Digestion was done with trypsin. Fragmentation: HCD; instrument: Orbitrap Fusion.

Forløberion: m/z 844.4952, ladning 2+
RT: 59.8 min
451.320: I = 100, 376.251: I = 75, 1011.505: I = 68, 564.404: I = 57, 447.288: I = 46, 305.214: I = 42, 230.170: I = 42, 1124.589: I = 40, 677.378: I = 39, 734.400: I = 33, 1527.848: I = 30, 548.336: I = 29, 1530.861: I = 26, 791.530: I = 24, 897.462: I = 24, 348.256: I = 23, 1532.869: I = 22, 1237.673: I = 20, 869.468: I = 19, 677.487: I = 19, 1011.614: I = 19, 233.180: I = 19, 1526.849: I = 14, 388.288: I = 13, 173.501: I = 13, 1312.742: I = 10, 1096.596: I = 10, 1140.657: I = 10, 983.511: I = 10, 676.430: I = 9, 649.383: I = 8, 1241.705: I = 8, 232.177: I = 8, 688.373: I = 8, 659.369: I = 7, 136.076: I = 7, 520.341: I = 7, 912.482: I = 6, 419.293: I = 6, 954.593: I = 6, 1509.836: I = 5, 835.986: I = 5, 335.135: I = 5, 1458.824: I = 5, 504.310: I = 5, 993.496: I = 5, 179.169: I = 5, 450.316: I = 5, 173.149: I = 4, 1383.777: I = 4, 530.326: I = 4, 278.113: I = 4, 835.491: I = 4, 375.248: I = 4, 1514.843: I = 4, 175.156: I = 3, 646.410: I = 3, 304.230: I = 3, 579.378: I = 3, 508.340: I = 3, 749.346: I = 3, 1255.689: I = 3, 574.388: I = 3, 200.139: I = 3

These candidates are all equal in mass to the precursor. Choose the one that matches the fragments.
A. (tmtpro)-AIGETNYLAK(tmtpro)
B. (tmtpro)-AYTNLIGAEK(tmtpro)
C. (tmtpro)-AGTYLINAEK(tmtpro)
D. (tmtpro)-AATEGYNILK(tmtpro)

Answer: D ((tmtpro)-AATEGYNILK(tmtpro)).

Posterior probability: 0.99
Fragment annotation:
imm Y 136.076
int. YN 278.113
intact tag 305.214
int. GYN 335.135
a1 348.256
b1 376.251
a2 419.293
b2 447.288
y1 451.320
a3 520.341
b3-H2O 530.326
b3 548.336
y2 564.404
a4 649.383
b4-H2O 659.369
b4 677.378
y3 677.487
b5 734.400
y4 791.530
precursor-H2O++ 835.491
precursor-NH3++ 835.986
a6 869.468
b6 897.462
y5 954.593
a7 983.511
b7-H2O 993.496
b7 1011.505
y6 1011.614
a8 1096.596
b8 1124.589
y7 1140.657
b9 1237.673
y8 1241.705
y9 1312.742